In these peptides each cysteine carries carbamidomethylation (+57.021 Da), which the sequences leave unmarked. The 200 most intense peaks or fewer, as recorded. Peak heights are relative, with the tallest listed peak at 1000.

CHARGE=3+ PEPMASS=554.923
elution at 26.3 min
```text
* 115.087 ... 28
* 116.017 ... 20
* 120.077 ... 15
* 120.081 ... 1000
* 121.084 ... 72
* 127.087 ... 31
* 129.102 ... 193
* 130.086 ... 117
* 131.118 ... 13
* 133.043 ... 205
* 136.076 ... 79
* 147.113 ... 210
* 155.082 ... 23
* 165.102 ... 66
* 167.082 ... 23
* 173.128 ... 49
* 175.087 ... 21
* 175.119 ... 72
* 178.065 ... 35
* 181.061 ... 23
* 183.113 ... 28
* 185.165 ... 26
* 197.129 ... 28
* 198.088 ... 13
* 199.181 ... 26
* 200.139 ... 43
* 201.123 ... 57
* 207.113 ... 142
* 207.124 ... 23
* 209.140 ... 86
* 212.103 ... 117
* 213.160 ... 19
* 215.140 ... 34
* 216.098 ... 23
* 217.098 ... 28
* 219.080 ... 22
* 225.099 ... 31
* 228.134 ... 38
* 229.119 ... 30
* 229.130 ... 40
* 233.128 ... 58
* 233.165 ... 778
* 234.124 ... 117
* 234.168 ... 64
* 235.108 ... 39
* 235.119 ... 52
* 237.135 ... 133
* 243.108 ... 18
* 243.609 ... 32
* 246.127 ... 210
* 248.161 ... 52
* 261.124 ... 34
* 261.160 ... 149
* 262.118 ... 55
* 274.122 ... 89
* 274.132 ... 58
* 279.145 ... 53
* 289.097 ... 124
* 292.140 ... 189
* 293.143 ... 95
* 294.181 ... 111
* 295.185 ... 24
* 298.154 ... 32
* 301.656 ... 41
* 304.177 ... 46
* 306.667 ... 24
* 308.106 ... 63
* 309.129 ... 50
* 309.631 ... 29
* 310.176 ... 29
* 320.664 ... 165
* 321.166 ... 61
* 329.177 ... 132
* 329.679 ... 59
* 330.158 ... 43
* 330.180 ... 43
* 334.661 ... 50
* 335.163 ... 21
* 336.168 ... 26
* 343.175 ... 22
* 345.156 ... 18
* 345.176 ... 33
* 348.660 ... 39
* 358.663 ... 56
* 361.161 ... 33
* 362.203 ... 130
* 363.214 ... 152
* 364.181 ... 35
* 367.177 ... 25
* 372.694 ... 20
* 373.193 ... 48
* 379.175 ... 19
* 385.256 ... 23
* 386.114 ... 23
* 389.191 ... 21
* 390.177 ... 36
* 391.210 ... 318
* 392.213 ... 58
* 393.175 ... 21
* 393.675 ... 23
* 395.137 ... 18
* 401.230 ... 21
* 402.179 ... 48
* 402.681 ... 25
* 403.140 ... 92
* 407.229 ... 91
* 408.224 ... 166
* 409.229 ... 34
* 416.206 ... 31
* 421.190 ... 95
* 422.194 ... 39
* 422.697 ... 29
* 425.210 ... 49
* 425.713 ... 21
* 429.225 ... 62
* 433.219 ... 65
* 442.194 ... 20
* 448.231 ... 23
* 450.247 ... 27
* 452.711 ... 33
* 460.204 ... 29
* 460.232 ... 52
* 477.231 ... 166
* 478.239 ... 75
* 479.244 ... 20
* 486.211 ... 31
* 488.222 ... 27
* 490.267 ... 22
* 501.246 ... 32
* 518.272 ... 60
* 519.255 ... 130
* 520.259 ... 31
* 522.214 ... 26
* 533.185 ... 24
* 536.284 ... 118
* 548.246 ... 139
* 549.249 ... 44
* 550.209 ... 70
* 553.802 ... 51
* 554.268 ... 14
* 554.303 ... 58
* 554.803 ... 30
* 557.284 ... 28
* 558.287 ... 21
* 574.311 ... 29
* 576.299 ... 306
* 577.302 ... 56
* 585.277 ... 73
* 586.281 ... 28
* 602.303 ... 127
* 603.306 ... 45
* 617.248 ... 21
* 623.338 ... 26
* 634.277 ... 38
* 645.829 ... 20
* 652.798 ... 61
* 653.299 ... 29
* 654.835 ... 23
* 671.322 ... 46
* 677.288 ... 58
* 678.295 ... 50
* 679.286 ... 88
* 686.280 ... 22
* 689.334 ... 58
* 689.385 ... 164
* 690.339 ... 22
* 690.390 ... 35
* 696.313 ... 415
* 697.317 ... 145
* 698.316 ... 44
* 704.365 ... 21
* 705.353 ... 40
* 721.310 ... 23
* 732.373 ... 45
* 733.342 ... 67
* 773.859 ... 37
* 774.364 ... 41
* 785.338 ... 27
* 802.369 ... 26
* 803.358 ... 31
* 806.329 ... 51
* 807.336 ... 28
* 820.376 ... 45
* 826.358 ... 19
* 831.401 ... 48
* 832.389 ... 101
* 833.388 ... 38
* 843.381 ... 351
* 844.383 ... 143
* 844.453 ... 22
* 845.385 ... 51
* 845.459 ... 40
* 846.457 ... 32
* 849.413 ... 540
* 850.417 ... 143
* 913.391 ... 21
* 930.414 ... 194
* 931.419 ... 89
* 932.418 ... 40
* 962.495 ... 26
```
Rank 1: GPHVPNMSFCQNFK
Est. probability: 0.99
Chemical formula: C73H107N21O20S2; Calculated mass: 1661.7443 Da; Intensity explained: 41%; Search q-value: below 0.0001; Protein: Threonine--tRNA ligase (thrS, B6EN34); Protein's organism: Aliivibrio salmonicida; Precursor neutral mass: 1661.747 Da
Peaks accounted for: 147.11 y1, 294.18 y2, 408.22 y3, 536.28 y4, 696.31 y5, 348.66 y5++, 843.38 y6, 930.41 y7, 155.08 b2, 292.14 b3, 391.21 b4, 602.30 b6, 301.66 b6++, 733.34 b7, 367.18 b7++, 820.38 b8, 129.10 y1-H2O, 130.09 y1-NH3, 518.27 y4-H2O, 519.26 y4-NH3, 679.29 y5-NH3, 826.36 y6-NH3, 913.39 y7-NH3, 274.13 b3-H2O, 585.28 b6-NH3, 358.66 b7-NH3++, 802.37 b8-H2O, 402.18 b8-NH3++, 127.09 a2, 363.21 a4, 574.31 a6, 705.35 a7, 390.18 int. QNF, 395.14 int. SFC, 403.14 int. CQN, 448.23 int. HVPN, 550.21 int. FCQN, 120.08 imm. F, 133.04 imm. C(cam), 121.08 imm. F isotope, 295.19 y2 isotope, 392.21 b4 isotope, 402.68 b8-NH3++ isotope, 409.23 y3 isotope, 520.26 y4-NH3 isotope, 586.28 b6-NH3 isotope, 603.31 b6 isotope, 697.32 y5 isotope, 698.32 y5 2nd isotope, 844.38 y6 isotope, 845.39 y6 2nd isotope, 931.42 y7 isotope, 932.42 y7 2nd isotope
Looks chimeric with: RFEDEEVQRDIEIM[Oxidation]PYK/4 at m/z 554.02, with 304.18 b2, 310.18 y2, 407.23 y3, 433.22 b3, 548.25 b4, 677.29 b5, 806.33 b6

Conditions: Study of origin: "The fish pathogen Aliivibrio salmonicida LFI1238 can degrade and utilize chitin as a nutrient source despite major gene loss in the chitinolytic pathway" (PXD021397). The sample originates from Aliivibrio salmonicida LFI1238. The sample: strain: LFI1238; medium: minimal medium with 1% beta-chitin as sole carbon source; time: mid-exponential phase. Proteins were proteolysed with trypsin. For these measurements the instrument was Q Exactive and fragmentation was done by HCD.